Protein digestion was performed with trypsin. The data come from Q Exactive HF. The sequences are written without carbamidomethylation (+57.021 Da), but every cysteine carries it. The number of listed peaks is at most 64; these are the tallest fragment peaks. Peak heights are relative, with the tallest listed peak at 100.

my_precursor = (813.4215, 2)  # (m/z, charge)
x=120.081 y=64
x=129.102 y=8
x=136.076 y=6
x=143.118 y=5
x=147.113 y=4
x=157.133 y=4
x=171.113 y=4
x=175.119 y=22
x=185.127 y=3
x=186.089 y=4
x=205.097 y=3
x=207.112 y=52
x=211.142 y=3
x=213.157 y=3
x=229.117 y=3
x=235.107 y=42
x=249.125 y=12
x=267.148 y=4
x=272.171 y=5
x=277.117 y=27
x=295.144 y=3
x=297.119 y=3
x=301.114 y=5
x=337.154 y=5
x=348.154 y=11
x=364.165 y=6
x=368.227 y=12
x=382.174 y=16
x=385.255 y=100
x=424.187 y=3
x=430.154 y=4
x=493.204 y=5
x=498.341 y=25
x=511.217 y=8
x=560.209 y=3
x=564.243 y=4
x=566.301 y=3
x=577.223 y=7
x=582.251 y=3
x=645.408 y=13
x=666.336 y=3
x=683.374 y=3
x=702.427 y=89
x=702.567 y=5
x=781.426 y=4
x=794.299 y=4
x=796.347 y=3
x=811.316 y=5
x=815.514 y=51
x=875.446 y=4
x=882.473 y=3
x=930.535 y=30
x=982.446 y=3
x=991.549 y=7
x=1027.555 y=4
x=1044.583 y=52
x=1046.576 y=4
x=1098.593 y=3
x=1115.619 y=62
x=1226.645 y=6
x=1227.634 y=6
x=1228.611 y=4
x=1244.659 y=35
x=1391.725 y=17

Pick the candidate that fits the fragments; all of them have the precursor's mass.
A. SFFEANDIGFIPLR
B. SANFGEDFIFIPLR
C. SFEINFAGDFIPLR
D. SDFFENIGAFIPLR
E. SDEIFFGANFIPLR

The answer is A, SFFEANDIGFIPLR.

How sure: 0.99
Interpreted peaks: y1 175.119; y3 385.255; y4 498.341; y5 645.408; y6 702.427; y7 815.514; y8 930.535; y9 1044.583; y10 1115.619; y11 1244.659; y12 1391.725; b2 235.107; b3 382.174; b4 511.217; b5 582.251; b7 811.316; y3-17 368.227; y9-17 1027.555; y10-17 1098.593; y11-18 1226.645; y11-17 1227.634; b3-18 364.165; b4-18 493.204; b5-18 564.243; b7-17 794.299; a2 207.112; internal IG-28 143.118; internal IG 171.113; internal AN 186.089; internal GF 205.097; internal IP 211.142; internal DI 229.117; internal FE-28 249.125; internal FF-28 267.148; internal FE 277.117; internal FF 295.144; internal AND 301.114; internal FEA 348.154; internal FFE 424.187; internal EAND 430.154; imm. F 120.081